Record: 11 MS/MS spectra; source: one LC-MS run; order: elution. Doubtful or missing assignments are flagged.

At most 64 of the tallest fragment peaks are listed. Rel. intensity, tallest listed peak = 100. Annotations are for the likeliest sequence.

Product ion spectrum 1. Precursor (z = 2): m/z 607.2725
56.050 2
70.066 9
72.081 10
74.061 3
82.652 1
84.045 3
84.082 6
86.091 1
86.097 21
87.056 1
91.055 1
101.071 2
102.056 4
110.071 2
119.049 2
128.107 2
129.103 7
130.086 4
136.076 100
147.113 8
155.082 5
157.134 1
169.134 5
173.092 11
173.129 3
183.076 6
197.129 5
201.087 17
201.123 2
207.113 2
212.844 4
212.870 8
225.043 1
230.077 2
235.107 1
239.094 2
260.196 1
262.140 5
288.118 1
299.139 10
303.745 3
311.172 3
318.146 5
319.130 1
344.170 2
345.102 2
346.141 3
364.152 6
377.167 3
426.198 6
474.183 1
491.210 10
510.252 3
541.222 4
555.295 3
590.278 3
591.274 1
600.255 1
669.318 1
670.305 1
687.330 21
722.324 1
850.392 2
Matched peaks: 70.066 (imm. P) | 72.081 (imm. V) | 84.045 (imm. E-H2O) | 84.082 (imm. K-NH3) | 87.056 (imm. N) | 102.056 (a1+) | 129.103 (y1-H2O+) | 130.086 (y1-NH3+) | 136.076 (imm. Y) | 147.113 (y1+) | 169.134 (internal PV-CO) | 173.092 (a2+) | 183.076 (b2-H2O+) | 197.129 (internal PV) | 201.087 (b2+) | 207.113 (internal AY-CO) | 230.077 (internal ND) | 235.107 (internal AY) | 262.140 (y2+) | 311.172 (internal PVN) | 344.170 (y6++) | 345.102 (internal NDD) | 346.141 (b3-H2O+) | 364.152 (b3+) | 377.167 (y3+) | 426.198 (internal PVND) | 474.183 (y4-NH3+) | 491.210 (y4+) | 541.222 (internal PVNDD) | 590.278 (y5+) | 669.318 (y6-H2O+) | 670.305 (y6-NH3+) | 687.330 (y6+) | 850.392 (y7+)
Interpretation: EAYYPVNDDK
Probability correct: 99%
Formula: C54H76N12O20 | Cleavages seen: 8 of 9

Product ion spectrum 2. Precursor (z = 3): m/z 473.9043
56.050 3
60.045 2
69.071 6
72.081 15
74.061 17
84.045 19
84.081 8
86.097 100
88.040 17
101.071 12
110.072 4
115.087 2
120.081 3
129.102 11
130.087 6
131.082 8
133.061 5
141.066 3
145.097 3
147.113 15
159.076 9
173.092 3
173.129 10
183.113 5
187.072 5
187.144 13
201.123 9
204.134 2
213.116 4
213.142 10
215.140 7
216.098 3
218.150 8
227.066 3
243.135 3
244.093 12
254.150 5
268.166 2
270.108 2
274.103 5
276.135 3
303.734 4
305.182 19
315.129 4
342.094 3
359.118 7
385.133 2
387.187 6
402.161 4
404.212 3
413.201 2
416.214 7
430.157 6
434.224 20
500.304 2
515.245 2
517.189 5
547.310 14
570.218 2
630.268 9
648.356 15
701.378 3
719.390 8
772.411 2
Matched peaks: 60.045 (imm. S) | 74.061 (y1++) | 84.045 (imm. E-H2O) | 84.081 (imm. K-NH3) | 86.097 (imm. L/I) | 88.040 (imm. D) | 101.071 (imm. Q) | 129.102 (y1-H2O+) | 130.087 (y1-NH3+) | 131.082 (internal SA-CO) | 141.066 (internal SA-H2O) | 145.097 (internal AT-CO) | 147.113 (y1+) | 159.076 (internal SA) | 173.092 (internal AT) | 173.129 (a2+) | 183.113 (b2-H2O+) | 187.072 (internal AD) | 187.144 (internal TL-CO) | 201.123 (b2+) | 215.140 (internal TL) | 216.098 (internal DQ-CO) | 218.150 (y2+) | 243.135 (internal LE) | 244.093 (internal DQ) | 254.150 (b3-H2O+) | 274.103 (internal SAD) | 305.182 (y3+) | 315.129 (internal ADQ) | 359.118 (internal DQD) | 387.187 (b4+) | 402.161 (internal SADQ) | 416.214 (y4-H2O+) | 430.157 (internal ADQD) | 434.224 (y4+) | 515.245 (b5+) | 547.310 (y5+) | 630.268 (b6+) | 648.356 (y6+) | 701.378 (y7-H2O+) | 719.390 (y7+)
Interpretation: ISADQDAATLESAK
Probability correct: 99%
Formula: C58H98N16O25 | Cleavages seen: 11 of 13 | From protein: Exopolysaccharide export protein/domain GumC/Wzc1 (GumC) (R53137_KAKDMLNK_00104, A0ABN9YNG7)

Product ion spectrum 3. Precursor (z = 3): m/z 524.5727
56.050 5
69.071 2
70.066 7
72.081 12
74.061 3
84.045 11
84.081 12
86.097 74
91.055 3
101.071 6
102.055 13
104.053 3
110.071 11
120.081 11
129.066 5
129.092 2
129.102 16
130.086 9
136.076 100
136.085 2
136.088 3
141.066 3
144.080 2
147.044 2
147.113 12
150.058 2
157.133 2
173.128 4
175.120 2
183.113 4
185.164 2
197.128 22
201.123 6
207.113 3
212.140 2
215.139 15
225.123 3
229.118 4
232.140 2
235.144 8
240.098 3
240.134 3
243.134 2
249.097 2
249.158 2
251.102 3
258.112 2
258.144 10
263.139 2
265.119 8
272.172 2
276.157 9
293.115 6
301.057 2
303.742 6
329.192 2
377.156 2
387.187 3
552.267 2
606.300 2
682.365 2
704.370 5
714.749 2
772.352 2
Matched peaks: 74.061 (y1++) | 84.045 (imm. E-H2O) | 84.081 (imm. K-NH3) | 86.097 (imm. L/I) | 101.071 (imm. Q) | 102.055 (a1+) | 110.071 (imm. H) | 120.081 (imm. F) | 129.102 (y1-H2O+) | 130.086 (y1-NH3+) | 136.076 (imm. Y) | 147.113 (y1+) | 215.139 (a2+) | 225.123 (b2-H2O+) | 243.134 (b2+) | 258.144 (y2-H2O+) | 265.119 (internal YE-CO) | 276.157 (y2+) | 293.115 (internal YE) | 387.187 (y3-H2O+) | 552.267 (y4+) | 772.352 (y6+)
Interpretation: ELYEQHGYFEEK
Probability correct: 90%
Formula: C72H98N16O24 | Cleavages seen: 5 of 11

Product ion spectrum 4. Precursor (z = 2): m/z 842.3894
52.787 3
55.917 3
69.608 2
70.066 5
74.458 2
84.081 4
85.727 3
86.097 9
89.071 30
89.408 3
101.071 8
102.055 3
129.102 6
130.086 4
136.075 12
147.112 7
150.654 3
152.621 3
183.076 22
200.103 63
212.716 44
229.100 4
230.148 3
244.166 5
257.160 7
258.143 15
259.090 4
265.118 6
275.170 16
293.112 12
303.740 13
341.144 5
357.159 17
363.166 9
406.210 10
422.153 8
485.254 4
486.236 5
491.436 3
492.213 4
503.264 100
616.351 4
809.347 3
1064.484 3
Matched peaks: 70.066 (imm. P) | 84.081 (imm. K-NH3) | 86.097 (imm. L/I) | 101.071 (imm. Q) | 102.055 (imm. E) | 129.102 (y1-H2O+) | 130.086 (y1-NH3+) | 136.075 (imm. Y) | 147.112 (y1+) | 183.076 (b2-NH3+) | 200.103 (b2+) | 229.100 (internal PM) | 257.160 (y2-H2O+) | 258.143 (y2-NH3+) | 259.090 (internal EE) | 265.118 (internal YE-CO) | 275.170 (y2+) | 293.112 (internal YE) | 357.159 (internal PMQ) | 363.166 (b3+) | 406.210 (y3+) | 422.153 (internal YEE) | 485.254 (y4-H2O+) | 486.236 (y4-NH3+) | 492.213 (b4+) | 503.264 (y4+) | 616.351 (y5+)
Interpretation: AQYEETQSMIPMQK
Probability correct: 99%
Formula: C71H114N18O25S2 | Cleavages seen: 8 of 13

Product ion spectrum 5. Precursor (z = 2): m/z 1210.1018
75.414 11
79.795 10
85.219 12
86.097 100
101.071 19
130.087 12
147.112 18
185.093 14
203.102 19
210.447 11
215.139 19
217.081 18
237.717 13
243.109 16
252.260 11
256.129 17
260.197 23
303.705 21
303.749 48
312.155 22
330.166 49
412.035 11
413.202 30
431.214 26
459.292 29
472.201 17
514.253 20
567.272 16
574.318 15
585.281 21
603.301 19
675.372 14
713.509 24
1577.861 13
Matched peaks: 86.097 (imm. L/I) | 101.071 (imm. Q) | 130.087 (y1-NH3+) | 147.112 (y1+) | 185.093 (internal TT-H2O) | 203.102 (internal TT) | 215.139 (internal IT) | 217.081 (b2+) | 243.109 (internal QN) | 260.197 (y2+) | 312.155 (b3-H2O+) | 330.166 (b3+) | 413.202 (b4-H2O+) | 431.214 (b4+) | 459.292 (y4+) | 514.253 (b5-H2O+) | 574.318 (y5+) | 585.281 (b6-H2O+) | 603.301 (b6+) | 675.372 (y6+)
Interpretation: TDITTAQNAGTATIAQDATDAQLK
Probability correct: 90%
Formula: C99H167N29O41 | Cleavages seen: 9 of 23 | From protein: Exopolysaccharide export protein/domain GumC/Wzc1 (GumC) (R53137_KAKDMLNK_00104, A0ABN9YNG7)

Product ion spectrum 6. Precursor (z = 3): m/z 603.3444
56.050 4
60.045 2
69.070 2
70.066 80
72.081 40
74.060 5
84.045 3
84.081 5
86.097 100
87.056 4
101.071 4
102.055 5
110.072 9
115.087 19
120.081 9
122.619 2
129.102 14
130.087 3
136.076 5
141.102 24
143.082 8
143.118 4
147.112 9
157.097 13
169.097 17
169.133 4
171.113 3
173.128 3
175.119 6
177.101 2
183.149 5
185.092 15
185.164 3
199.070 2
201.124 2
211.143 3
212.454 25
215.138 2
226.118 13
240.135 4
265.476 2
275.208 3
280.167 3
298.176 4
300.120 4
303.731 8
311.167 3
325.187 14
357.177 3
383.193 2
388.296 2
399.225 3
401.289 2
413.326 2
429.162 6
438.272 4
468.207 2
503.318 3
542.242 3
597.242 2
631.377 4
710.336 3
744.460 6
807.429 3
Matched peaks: 60.045 (imm. S) | 70.066 (imm. P) | 72.081 (imm. V) | 74.060 (y1++) | 84.045 (imm. E-H2O) | 84.081 (imm. K-NH3) | 86.097 (imm. L/I) | 101.071 (imm. Q) | 102.055 (imm. E) | 115.087 (a2+) | 129.102 (y1-H2O+) | 130.087 (y1-NH3+) | 141.102 (internal AP-CO) | 143.082 (b2+) | 147.112 (y1+) | 157.097 (internal PS-CO) | 169.097 (internal AP) | 185.092 (internal PS) | 240.135 (b3+) | 275.208 (y2+) | 300.120 (internal PSD) | 311.167 (b4+) | 357.177 (internal LQD) | 388.296 (y3+) | 429.162 (internal PSDE) | 468.207 (internal PAPSD) | 503.318 (y4+) | 542.242 (internal PSDEL) | 631.377 (y5+) | 744.460 (y6+)
Interpretation: AAPAPSDELLVLQDIKK
Probability correct: 99%
Formula: C81H138N20O26 | Cleavages seen: 9 of 16 | From protein: Large-conductance mechanosensitive channel (mscL2, A0A3F3H245)

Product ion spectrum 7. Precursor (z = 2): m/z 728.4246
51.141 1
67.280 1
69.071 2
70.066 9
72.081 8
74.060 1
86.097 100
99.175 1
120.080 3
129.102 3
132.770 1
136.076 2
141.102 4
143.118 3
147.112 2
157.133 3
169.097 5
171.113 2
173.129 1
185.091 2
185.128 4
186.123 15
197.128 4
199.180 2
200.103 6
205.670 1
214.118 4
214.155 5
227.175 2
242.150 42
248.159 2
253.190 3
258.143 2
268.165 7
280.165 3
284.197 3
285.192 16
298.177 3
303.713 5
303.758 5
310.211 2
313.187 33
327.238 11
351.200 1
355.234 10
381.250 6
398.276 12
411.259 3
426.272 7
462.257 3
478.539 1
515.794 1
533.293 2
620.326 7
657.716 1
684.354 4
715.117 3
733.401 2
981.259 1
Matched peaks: 70.066 (imm. P) | 72.081 (imm. V) | 74.060 (imm. T) | 86.097 (imm. L/I) | 129.102 (y1-H2O+) | 141.102 (internal AP-CO) | 143.118 (internal GI-CO) | 147.112 (y1+) | 157.133 (internal IA-CO) | 169.097 (internal AP) | 171.113 (internal GI) | 185.091 (internal PS) | 185.128 (internal IA) | 199.180 (internal II-CO) | 214.155 (a3+) | 227.175 (internal II) | 242.150 (b3+) | 248.159 (y2+) | 280.165 (internal PSI-H2O) | 284.197 (internal GII) | 298.177 (internal PSI) | 327.238 (a4+) | 355.234 (b4+) | 398.276 (a5+) | 411.259 (internal PSIL) | 426.272 (b5+) | 462.257 (y4+) | 515.794 (y10++) | 533.293 (y5+) | 620.326 (y6+) | 733.401 (y7+)
Interpretation: AGIIAPSILSADVTK
Probability correct: 99%
Formula: C65H114N16O21 | Cleavages seen: 9 of 14 | From protein: Ribulose-phosphate 3-epimerase (rpe, A0ABN9YM88)

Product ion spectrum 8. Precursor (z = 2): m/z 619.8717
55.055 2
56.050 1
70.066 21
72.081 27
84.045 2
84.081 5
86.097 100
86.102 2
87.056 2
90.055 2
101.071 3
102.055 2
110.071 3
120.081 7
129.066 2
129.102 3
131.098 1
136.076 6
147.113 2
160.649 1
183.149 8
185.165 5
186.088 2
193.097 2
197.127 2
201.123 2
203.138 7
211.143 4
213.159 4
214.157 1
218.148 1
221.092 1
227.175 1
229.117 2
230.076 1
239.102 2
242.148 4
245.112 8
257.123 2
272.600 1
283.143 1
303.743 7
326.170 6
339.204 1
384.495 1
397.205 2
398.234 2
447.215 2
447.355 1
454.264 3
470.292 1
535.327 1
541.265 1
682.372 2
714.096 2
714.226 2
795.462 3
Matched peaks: 70.066 (imm. P) | 72.081 (imm. V) | 84.045 (imm. E-H2O) | 84.081 (imm. K-NH3) | 86.097 (imm. L/I) | 90.055 (y1+) | 101.071 (a2+) | 102.055 (imm. E) | 129.066 (b2+) | 183.149 (internal LP-CO) | 201.123 (internal LD-CO) | 203.138 (y2+) | 211.143 (internal LP) | 214.157 (a3+) | 227.175 (internal LL) | 229.117 (internal LD) | 242.148 (b3+) | 326.170 (internal PLD) | 339.204 (b4+) | 454.264 (internal PLDK) | 682.372 (internal PLDKVE)
Interpretation: AGLPLDKVELLA
Probability correct: 90%
Formula: C57H99N13O17 | Cleavages seen: 5 of 11

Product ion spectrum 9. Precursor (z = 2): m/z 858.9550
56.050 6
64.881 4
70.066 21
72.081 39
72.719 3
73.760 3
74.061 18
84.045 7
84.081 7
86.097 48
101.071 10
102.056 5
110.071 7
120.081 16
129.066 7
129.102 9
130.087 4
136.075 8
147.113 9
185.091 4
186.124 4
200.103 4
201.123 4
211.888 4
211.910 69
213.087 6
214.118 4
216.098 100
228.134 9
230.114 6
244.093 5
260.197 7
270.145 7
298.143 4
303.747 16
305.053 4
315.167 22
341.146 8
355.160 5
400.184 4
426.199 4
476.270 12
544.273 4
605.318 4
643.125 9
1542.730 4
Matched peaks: 72.081 (imm. V) | 74.061 (a1+) | 84.045 (imm. E-H2O) | 84.081 (imm. K-NH3) | 86.097 (imm. L/I) | 101.071 (imm. Q) | 102.056 (imm. E) | 129.102 (y1-H2O+) | 130.087 (y1-NH3+) | 147.113 (y1+) | 186.124 (internal NV-CO) | 214.118 (internal NV) | 216.098 (b2+) | 228.134 (internal VQ) | 244.093 (internal QD) | 260.197 (y2+) | 298.143 (b3-NH3+) | 315.167 (b3+) | 400.184 (internal VQDG) | 426.199 (b4-NH3+) | 476.270 (y4+) | 605.318 (y5+)
Interpretation: TNVQDGVLATIESELK
Probability correct: 90%
Formula: C73H125N19O28 | Cleavages seen: 6 of 15

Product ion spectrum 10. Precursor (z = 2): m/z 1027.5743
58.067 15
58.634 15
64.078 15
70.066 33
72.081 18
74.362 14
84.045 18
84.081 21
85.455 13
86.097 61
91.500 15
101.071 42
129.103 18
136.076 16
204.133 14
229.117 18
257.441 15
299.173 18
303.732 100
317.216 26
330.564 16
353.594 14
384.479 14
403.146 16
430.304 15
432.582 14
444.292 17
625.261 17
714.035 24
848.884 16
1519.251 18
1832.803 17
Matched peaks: 70.066 (imm. P) | 84.045 (imm. E-H2O) | 84.081 (imm. K-NH3) | 86.097 (imm. L/I) | 101.071 (imm. Q) | 129.103 (y1-H2O+) | 204.133 (y2+) | 299.173 (b3+) | 317.216 (y3+) | 430.304 (y4+)
Interpretation: LGQQEAILEMPMGIILLGK
Probability correct: 60%

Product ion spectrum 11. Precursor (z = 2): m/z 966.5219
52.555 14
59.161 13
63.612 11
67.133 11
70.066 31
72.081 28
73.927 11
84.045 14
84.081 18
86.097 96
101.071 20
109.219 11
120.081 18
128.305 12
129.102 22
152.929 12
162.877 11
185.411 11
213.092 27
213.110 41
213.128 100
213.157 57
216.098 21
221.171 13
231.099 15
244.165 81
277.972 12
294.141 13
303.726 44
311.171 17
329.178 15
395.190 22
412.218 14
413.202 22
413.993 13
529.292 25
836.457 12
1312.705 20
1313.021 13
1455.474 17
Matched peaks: 70.066 (imm. P) | 72.081 (imm. V) | 84.045 (imm. E-H2O) | 84.081 (imm. K-NH3) | 86.097 (imm. L/I) | 101.071 (a1+) | 129.102 (y1-H2O+) | 216.098 (b2+) | 244.165 (y2+) | 311.171 (b3-H2O+) | 329.178 (b3+) | 412.218 (b4-H2O+) | 413.202 (b4-NH3+) | 529.292 (y5+)
Interpretation: QSLTEVALDYLAVGLDPK
Probability correct: 60%

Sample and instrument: Taxon: Fructobacillus tropaeoli. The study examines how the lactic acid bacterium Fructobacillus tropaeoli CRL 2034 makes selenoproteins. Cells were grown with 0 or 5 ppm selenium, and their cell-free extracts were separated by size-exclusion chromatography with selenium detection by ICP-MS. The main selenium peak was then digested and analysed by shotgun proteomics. The sample: strain: CRL 2034; material: cell-free extract; medium: MRSf; time: 24 h growth; extract: size-exclusion chromatography selenium peak fraction, trypsin digest. Protease for the digest: trypsin. Instrument: Q Exactive HF (fragmentation by HCD).